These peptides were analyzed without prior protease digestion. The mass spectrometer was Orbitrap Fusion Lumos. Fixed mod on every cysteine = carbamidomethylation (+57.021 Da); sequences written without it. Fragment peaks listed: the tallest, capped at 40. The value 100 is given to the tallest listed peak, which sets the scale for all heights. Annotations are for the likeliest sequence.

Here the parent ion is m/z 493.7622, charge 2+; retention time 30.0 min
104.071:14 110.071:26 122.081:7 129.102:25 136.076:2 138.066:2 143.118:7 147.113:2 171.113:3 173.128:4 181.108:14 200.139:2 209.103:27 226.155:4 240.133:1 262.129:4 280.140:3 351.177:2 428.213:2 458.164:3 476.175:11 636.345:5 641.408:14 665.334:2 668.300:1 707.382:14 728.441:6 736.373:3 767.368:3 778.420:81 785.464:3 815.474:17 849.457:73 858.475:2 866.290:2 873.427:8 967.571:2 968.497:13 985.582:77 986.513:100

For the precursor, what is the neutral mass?
985.510 Da, calculated as (m/z − 1.00728) × 2.

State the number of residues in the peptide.
Residues: 9.

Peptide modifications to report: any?
No, none to report.

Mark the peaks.
110.071 → H immonium
136.076 → Y immonium
181.108 → a2
209.103 → b2
262.129 → b3-H2O
280.140 → b3
351.177 → b4
428.213 → b8^2+
636.345 → y5
707.382 → y6
778.420 → y7
849.457 → y8
986.513 → p

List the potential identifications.
HAAAYRNAL - 99%

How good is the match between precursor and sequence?
The calculated m/z comes out at 493.7620, for an error of +0.5 ppm.

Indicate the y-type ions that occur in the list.
y5, y6, y7 and y8.

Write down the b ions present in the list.
b2, b3, b4 and b8.